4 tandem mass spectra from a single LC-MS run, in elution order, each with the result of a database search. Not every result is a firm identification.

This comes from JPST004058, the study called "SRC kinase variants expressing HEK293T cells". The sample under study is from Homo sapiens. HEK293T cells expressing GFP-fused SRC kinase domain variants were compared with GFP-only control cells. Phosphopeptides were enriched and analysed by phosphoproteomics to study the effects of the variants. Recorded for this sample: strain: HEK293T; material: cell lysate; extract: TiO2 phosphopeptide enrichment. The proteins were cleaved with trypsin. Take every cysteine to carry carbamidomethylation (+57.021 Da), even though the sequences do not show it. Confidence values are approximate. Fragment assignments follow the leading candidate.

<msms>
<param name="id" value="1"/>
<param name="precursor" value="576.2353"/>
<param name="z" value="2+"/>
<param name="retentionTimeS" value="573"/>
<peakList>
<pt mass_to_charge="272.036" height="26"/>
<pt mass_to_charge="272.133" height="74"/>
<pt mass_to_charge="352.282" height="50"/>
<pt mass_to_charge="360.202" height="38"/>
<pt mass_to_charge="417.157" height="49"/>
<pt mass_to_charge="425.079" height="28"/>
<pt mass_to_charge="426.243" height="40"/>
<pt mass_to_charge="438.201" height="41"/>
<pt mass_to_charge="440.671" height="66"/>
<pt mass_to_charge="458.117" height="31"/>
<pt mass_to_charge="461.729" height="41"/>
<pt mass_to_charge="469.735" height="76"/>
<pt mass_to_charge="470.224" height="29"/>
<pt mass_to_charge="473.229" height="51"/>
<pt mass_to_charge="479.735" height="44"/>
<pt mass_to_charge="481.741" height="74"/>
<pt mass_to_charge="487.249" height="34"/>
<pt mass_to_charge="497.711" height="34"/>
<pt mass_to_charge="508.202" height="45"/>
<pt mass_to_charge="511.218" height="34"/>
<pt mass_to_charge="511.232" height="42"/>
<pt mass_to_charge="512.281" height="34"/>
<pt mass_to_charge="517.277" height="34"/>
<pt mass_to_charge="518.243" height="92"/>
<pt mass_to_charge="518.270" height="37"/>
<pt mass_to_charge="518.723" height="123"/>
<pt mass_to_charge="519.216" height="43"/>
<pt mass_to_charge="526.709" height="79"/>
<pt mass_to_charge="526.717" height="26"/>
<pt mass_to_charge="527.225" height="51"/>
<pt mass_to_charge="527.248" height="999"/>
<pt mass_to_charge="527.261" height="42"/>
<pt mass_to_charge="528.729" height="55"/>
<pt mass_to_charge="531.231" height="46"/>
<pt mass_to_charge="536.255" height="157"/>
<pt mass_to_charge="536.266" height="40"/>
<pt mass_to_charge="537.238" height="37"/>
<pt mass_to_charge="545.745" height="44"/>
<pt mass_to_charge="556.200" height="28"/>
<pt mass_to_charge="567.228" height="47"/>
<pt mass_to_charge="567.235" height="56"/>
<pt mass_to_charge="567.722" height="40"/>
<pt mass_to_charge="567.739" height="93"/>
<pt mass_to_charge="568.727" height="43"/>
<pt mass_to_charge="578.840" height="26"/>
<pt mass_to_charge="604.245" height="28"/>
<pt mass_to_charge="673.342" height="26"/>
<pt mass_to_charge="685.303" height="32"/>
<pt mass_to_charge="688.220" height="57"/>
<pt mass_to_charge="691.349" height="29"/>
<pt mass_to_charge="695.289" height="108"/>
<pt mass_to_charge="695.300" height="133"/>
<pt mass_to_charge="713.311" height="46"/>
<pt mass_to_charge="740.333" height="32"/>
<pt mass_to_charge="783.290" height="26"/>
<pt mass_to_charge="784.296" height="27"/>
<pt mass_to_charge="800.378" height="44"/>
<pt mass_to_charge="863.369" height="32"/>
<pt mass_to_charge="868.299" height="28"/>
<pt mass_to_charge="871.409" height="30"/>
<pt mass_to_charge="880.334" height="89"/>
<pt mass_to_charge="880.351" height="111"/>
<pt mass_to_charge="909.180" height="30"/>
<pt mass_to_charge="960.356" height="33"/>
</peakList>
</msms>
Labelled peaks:
272.13,b(2)
440.67,y(7)^2+
469.74,y(8)-H3PO4^2+
518.72,y(8)^2+
527.25,parent-H3PO4^2+
567.23,parent-H2O^2+
567.72,parent-NH3^2+
685.30,y(6)-H3PO4
695.29,b(6)-H2O
713.31,b(6)
783.29,y(6)
880.33,y(7)
Candidates:
1. DRPPCSPS(ph)R (confidence 0.65)
2. DRPPCS(ph)PSR (confidence 0.35)
Positional isomers that this scan does not fully resolve.

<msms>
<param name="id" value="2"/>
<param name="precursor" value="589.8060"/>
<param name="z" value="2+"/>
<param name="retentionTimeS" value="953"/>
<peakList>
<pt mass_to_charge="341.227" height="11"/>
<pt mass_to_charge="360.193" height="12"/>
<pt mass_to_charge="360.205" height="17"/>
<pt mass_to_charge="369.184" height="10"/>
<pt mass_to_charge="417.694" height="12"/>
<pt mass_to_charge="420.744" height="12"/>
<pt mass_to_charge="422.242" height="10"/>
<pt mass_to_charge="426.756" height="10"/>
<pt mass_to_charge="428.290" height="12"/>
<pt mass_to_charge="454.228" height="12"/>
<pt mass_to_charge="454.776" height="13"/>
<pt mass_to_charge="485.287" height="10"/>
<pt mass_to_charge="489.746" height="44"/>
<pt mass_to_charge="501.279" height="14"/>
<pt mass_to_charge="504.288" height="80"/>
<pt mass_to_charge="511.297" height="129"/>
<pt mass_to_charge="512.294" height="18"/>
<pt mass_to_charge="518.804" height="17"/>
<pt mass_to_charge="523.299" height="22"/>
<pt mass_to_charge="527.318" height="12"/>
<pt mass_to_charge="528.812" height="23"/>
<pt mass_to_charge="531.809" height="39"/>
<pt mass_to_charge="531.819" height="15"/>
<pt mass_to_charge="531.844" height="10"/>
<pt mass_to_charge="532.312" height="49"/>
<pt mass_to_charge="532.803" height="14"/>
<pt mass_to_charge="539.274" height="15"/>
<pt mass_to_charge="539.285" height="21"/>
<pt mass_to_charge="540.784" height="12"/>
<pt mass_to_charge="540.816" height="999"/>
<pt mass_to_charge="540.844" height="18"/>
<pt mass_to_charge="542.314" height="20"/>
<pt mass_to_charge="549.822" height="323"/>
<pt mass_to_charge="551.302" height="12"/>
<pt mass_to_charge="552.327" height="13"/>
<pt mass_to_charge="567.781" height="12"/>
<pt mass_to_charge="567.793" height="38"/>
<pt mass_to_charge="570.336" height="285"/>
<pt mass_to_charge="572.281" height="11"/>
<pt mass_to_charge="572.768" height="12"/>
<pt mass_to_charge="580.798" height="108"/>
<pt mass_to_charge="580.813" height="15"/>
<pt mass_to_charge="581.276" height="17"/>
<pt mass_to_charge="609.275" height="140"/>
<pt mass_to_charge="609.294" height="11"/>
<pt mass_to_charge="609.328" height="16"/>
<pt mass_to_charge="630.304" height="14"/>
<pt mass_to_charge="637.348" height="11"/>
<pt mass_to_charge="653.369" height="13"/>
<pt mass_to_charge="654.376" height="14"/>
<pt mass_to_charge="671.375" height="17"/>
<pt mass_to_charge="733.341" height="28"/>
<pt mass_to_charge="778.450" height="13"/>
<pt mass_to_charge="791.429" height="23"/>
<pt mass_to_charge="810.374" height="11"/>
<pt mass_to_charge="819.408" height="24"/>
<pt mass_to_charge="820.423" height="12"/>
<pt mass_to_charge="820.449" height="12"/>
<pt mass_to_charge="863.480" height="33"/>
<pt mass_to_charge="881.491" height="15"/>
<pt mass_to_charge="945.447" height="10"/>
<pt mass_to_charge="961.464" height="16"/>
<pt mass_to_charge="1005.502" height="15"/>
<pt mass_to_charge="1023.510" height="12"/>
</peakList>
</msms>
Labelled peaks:
360.21,y(3)
454.23,y(7)^2+
489.75,y(8)^2+
511.30,b(5)-H3PO4
539.29,y(9)^2+
540.82,parent-H3PO4^2+
570.34,y(5)
580.80,parent-H2O^2+
581.28,a(5)
609.28,b(5)
653.37,y(6)-H3PO4
733.34,y(6)-H2O
778.45,b(8)-H3PO4
819.41,b(7)
961.46,y(8)-NH3
Candidates:
1. TVART(ph)PLGQR (confidence 0.99)
Mods: phosphorylation on T5
Mass error: +0.5 ppm
Bond coverage: 5 of 9

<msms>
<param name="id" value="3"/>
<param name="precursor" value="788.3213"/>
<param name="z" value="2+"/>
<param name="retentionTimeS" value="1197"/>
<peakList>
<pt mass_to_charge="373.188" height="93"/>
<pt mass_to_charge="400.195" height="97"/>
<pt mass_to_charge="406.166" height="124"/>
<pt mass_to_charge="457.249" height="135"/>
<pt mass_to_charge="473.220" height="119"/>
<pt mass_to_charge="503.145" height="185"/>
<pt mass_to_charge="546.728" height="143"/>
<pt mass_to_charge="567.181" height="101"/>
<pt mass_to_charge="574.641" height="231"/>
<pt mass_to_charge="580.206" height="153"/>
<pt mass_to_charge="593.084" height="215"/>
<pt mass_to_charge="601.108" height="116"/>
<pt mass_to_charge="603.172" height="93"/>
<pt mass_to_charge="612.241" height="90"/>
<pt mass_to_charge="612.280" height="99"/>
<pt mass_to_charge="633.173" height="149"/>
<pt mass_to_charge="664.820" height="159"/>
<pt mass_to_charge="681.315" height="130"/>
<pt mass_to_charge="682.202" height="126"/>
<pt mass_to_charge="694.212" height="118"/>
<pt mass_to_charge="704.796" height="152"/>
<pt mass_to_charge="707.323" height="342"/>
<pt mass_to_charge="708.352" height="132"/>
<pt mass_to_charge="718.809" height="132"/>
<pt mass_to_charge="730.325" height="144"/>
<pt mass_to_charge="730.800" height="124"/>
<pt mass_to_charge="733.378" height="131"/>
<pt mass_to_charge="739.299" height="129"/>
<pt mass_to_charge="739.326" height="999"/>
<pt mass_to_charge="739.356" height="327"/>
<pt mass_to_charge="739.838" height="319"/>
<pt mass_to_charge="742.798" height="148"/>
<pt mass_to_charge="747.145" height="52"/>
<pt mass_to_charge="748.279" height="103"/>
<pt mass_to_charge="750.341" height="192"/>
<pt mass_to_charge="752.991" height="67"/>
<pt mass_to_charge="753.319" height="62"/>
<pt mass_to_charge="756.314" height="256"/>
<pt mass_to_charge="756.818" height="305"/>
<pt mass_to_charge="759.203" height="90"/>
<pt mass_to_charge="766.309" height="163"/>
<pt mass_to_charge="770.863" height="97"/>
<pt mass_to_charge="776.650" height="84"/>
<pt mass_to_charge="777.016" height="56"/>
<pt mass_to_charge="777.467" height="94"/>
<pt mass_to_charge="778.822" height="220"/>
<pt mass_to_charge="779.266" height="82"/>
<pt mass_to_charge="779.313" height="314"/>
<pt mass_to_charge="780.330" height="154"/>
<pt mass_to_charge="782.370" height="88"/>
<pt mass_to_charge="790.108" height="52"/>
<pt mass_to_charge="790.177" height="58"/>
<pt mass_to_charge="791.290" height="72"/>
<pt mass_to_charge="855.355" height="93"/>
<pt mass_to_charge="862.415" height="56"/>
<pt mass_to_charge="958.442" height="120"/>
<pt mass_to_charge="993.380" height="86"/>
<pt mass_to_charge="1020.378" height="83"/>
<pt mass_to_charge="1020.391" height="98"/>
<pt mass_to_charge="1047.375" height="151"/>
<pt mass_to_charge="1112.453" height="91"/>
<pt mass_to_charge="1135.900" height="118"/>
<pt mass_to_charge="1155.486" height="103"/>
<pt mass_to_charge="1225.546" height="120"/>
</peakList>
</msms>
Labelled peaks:
400.20,b(3)
567.18,b(4)
580.21,y(9)-NH3^2+
733.38,y(6)
739.33,parent-H3PO4^2+
756.31,parent-CH4SO^2+
756.82,parent-CH4SO^2+ 13C
779.31,parent-H2O^2+
862.42,y(7)
Candidates:
1. RQDS(ph)M(ox)EALQMDR (confidence 0.85)
2. RQDS(ph)MEALQM(ox)DR (confidence 0.05)
Positional isomers that this scan does not fully resolve.
Mods: phosphorylation on S4 and oxidation on M5
Mass error: +3.9 ppm
Bond coverage: 4 of 11

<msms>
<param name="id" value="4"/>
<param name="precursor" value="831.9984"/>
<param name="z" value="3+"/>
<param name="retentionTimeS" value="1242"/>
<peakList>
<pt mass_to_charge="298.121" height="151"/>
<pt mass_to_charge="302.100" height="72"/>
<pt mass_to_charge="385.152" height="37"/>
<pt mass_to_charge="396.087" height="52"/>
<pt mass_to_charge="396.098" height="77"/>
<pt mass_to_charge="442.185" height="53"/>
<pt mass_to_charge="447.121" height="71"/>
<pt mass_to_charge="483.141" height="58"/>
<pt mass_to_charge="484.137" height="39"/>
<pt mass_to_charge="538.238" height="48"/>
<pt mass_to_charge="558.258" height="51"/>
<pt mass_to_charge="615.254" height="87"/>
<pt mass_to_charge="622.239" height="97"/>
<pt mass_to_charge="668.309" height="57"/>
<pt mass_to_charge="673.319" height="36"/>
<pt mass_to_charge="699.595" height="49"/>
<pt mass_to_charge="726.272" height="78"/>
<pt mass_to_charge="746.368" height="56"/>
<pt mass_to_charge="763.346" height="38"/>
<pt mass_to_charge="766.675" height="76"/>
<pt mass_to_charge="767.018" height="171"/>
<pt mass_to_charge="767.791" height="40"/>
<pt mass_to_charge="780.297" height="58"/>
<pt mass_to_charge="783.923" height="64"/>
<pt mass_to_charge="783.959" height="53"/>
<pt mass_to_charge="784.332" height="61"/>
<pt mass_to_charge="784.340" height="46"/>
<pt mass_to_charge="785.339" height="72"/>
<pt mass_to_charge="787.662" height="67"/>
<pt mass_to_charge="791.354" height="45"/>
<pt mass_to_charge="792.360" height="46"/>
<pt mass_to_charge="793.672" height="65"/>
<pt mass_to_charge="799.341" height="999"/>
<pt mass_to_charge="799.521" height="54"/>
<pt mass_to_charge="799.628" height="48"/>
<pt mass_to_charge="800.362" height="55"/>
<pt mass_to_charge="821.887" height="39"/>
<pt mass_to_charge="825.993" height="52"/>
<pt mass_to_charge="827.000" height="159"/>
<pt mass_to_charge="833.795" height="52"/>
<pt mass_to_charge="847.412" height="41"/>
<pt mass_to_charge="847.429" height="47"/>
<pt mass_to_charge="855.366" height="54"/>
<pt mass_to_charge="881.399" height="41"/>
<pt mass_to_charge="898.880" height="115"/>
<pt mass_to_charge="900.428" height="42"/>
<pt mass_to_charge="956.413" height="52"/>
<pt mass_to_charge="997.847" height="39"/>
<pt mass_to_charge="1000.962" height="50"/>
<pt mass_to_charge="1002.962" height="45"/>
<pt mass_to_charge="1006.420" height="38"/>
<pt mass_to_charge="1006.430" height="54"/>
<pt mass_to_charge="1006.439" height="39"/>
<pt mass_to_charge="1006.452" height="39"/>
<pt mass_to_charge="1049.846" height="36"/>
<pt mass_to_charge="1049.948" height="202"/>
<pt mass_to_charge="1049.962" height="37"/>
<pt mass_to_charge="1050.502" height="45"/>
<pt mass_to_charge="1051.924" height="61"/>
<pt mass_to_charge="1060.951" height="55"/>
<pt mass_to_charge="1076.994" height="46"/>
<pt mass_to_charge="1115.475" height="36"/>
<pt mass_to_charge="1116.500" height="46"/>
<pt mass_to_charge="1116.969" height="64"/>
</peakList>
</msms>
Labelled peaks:
298.12,b(3)-H3PO4
385.15,b(4)-H3PO4
396.10,b(3)
799.34,parent-H3PO4^3+
825.99,parent-H2O^3+
847.41,y(7)
855.37,y(15)^2+
898.88,y(16)^2+
1000.96,y(19)-H3PO4^2+
1006.43,y(18)^2+
1049.95,y(19)^2+
1115.48,y(20)^2+
Candidates:
1. S(ph)PMSTNSSVHTGS(ph)DVEQDAEKK (confidence 0.50)
2. S(ph)PMSTNSS(ph)VHTGSDVEQDAEKK (confidence 0.20)
3. S(ph)PMSTNSSVHT(ph)GSDVEQDAEKK (confidence 0.15)
Positional isomers that this scan does not fully resolve.